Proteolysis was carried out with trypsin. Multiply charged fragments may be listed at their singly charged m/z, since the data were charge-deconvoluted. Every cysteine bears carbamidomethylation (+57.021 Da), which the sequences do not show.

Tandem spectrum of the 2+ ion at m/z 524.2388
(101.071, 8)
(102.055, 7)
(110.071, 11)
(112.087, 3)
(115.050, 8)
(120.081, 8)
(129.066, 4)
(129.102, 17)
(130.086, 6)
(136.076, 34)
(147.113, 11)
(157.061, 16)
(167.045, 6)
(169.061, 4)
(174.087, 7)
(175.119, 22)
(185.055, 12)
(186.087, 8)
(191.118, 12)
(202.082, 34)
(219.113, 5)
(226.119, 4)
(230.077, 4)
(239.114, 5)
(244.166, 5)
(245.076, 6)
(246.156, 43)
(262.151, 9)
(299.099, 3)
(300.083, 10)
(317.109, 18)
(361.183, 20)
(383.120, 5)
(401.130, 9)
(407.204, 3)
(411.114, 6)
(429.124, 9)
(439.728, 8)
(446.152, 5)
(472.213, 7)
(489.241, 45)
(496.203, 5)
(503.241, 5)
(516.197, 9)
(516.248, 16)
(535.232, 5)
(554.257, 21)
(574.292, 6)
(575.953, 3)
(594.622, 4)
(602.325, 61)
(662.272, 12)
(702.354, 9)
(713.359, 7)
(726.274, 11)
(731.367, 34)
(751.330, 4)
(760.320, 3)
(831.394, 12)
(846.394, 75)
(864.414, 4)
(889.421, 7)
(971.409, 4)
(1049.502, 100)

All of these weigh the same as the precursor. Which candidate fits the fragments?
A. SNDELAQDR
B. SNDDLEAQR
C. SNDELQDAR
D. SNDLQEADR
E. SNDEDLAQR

C

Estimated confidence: almost certain, 99%
Peak identities: imm. Q = 101.071 | imm. E = 102.055 | imm. R-NH3 = 112.087 | a2 = 174.087 | y1 = 175.119 | b2-NH3 = 185.055 | b2 = 202.082 | internal ND = 230.077 | internal DE = 245.076 | y2 = 246.156 | b3-H2O = 299.099 | b3-NH3 = 300.083 | b3 = 317.109 | y3 = 361.183 | b4-NH3 = 429.124 | b4 = 446.152 | y4-NH3 = 472.213 | y4 = 489.241 | y5 = 602.325 | y6-H2O = 713.359 | y6 = 731.367 | y7 = 846.394